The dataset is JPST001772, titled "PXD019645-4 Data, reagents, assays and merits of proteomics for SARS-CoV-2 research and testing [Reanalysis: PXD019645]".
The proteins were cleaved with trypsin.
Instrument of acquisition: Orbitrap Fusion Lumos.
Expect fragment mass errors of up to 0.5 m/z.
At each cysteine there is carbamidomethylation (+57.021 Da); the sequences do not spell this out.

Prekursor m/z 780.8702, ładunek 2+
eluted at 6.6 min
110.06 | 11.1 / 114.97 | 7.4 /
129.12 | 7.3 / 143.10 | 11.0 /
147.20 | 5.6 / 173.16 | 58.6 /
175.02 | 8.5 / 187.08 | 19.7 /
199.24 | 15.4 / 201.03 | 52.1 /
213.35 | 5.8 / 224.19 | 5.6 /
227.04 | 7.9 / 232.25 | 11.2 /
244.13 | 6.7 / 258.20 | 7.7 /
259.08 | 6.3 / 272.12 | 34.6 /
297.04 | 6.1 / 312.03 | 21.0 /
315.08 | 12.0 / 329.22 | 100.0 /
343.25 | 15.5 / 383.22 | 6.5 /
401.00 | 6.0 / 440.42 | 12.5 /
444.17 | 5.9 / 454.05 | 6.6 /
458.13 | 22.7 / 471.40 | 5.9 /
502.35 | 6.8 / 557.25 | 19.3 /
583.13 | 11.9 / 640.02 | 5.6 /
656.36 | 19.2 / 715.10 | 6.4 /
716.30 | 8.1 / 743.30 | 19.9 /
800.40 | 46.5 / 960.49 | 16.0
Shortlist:
1. TVAAEECGSVVEPGR: 0.99
Mods: only the fixed ones
Molecular formula: C63H105N19O25S
Monoisotopic mass: 1559.7250 Da
Intensity explained: 75%
Cleavages seen: 11 of 14
Measured neutral mass: 1559.726 Da
Order not shown by the fragments: T1-V2, G8-S9
Explained peaks: [(329.22, "y3"), (173.16, "a2"), (201.03, "b2"), (800.40, "y8"), (272.12, "b3"), (458.13, "y4"), (312.03, "y3-NH3"), (743.30, "y7 or b7-H2O"), (557.25, "y5"), (656.36, "y6"), (960.49, "y9"), (343.25, "b4"), (315.08, "a4"), (583.13, "b6-H2O"), (232.25, "y2"), (175.02, "y1"), (244.13, "a3"), (454.05, "b5-H2O"), (401.00, "y8(2+)"), (444.17, "a5")]